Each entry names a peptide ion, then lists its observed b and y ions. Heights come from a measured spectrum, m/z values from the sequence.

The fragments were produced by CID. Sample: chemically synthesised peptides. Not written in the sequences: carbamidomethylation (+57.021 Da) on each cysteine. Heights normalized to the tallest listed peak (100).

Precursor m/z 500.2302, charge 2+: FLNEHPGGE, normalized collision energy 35
205.082 1 y2+
261.160 25 b2+
262.103 3 y3+
359.156 19 y4+
370.154 2 y7++
375.203 6 b3+
426.704 2 b8++
625.258 8 y6+
641.304 15 b5+
739.301 100 y7+
852.385 6 y8+

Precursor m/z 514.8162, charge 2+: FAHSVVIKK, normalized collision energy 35
147.113 2 y1+
219.113 2 b2+
275.208 4 y2+
356.172 14 b3+
388.292 10 y3+
405.763 100 y7++
441.282 14 y8++
443.204 4 b4+
487.360 8 y4+
542.272 5 b5+
586.429 8 y5+
641.341 13 b6+
673.461 32 y6+
754.425 22 b7+
810.520 10 y7+
881.557 1 y8+
882.520 10 b8+

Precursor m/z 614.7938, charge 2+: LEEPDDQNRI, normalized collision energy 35
243.134 26 b2+
288.203 3 y2+
372.177 22 b3+
402.246 5 y3+
429.209 17 y7++
469.229 1 b4+
493.731 21 y8++
530.305 9 y4+
549.247 17 b9++
558.252 4 y9++
584.256 4 b5+
645.331 7 y5+
699.283 6 b6+
760.358 3 y6+
827.342 2 b7+
857.411 100 y7+
941.385 1 b8+
986.454 28 y8+

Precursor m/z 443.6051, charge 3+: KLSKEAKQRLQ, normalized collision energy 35
147.076 2 y1+
329.218 1 b3+
336.711 3 y5++
372.230 58 y6++
393.248 6 b7++
416.262 6 y3+
436.751 2 y7++
457.313 2 b4+
500.799 2 y8++
535.327 4 b9++
544.320 69 y4+
586.356 6 b5+
591.870 14 b10++
600.857 100 y10++
657.393 3 b6+
672.415 1 y5+
743.452 1 y6+

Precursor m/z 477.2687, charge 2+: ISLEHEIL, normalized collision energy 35
201.123 16 b2+
245.186 5 y2+
355.179 7 b6++
377.211 5 y6++
411.721 41 b7++
420.727 3 y7++
443.250 1 b4+
511.287 6 y4+
580.309 3 b5+
640.330 9 y5+
709.352 29 b6+
753.414 43 y6+
822.436 100 b7+
840.446 26 y7+